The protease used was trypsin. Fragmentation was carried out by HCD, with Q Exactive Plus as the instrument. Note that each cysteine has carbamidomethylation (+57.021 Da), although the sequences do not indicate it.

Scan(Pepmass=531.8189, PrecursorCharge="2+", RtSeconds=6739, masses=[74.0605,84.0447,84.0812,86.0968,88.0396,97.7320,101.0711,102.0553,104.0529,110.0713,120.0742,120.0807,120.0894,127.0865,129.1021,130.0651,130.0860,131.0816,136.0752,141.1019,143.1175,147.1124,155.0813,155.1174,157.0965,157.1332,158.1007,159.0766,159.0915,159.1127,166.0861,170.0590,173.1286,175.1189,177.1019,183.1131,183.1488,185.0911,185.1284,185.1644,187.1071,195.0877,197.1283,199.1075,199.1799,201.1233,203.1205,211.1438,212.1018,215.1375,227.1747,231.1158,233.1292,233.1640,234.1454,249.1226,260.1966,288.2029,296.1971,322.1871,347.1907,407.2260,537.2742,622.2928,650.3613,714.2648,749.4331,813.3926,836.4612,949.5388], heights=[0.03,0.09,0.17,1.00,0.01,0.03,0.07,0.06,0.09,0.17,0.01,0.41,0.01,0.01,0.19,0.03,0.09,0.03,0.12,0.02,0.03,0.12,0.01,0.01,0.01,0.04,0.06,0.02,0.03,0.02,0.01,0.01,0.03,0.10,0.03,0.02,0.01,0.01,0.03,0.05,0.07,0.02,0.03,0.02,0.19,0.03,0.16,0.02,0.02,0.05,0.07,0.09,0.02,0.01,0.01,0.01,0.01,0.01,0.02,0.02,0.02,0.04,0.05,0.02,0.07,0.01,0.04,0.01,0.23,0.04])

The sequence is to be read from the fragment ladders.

For the precursor at m/z 531.8189 in charge state 2+, the neutral mass is 1061.623 Da.

y series from the C-terminal end, starting value H2O + H+ (19.018):
y1 175.1189: +156.1011 = R
y2 322.1871: +147.0682 = F
y4 537.2742: +215.0871 = a gap, perhaps N + T, or Q + S
y5 650.3613: +113.0871 = L/I
y6 749.4331: +99.0718 = V
y7 836.4612: +87.0281 = S
y8 949.5388: +113.0776 = L/I
The gap from the last y ion to the whole peptide (MH+) is 113.09, which corresponds to L/I

So far the sequence reads LLSVL{215.0871}FR, with masses in place of the unread parts. Leu and Ile weigh the same, so both are written L.

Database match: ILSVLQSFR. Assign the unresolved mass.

215.0871 = QS (calculated 215.091)
Whole peptide: calculated 1061.623 Da, measured 1061.623.

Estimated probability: 99%
Fragment matches: 86.0968 [immonium L/I] | 120.0807 [immonium F] | 836.4612 [y7] | 199.1799 [a2] | 175.1189 [y1] | 84.0447 [immonium Q-NH3] | 650.3613 [y5] | 227.1747 [b2] | 101.0711 [immonium Q] | 187.1071 [int SV] | 537.2742 [y4] | 749.4331 [y6] | 949.5388 [y8] | 173.1286 [int LS-CO] | 201.1233 [int LS] | 159.1127 [int SV-CO] | 322.1871 [y2] | 183.1131 [int LS-H2O] | 296.1971 [b3-H2O]